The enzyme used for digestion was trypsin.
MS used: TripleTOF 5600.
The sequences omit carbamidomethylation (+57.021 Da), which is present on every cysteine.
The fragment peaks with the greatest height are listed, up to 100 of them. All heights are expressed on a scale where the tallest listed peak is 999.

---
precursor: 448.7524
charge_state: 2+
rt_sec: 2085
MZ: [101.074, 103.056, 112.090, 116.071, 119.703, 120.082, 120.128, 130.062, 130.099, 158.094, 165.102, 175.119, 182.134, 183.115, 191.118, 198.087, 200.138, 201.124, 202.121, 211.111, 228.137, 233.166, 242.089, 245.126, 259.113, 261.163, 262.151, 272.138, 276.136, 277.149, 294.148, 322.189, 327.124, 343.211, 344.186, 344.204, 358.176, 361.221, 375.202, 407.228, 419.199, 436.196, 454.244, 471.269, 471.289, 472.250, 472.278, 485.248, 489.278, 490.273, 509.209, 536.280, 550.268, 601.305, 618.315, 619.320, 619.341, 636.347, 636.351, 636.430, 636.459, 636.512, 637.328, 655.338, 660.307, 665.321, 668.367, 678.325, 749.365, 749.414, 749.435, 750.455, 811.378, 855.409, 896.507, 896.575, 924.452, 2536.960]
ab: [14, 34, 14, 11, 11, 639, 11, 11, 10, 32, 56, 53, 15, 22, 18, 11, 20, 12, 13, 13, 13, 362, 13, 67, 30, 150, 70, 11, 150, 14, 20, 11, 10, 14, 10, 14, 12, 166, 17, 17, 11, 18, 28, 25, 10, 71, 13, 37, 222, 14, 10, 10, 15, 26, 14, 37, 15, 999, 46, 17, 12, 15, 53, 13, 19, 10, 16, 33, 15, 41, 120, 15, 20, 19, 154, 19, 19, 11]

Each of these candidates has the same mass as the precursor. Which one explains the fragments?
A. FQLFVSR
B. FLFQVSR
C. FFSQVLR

Answer: B (FLFQVSR). For the b and y ions, the match counts are 6 for A, 8 for B and 2 for C.

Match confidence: 99%
Fragment ions: 636.347 is y5 | 120.082 is F immonium | 233.166 is a2 | 489.278 is y4 | 361.221 is y3 | 261.163 is b2 | 276.136 is int(FQ) | 749.435 is y6 | 472.250 is y4-17 | 262.151 is y2 | 245.126 is y2-17 | 175.119 is y1 | 619.320 is y5-17 | 158.094 is y1-17 | 471.269 is y4-18 | 200.138 is int(QV-28) | 375.202 is int(FQV) | 343.211 is y3-18 | 228.137 is int(QV) | 536.280 is b4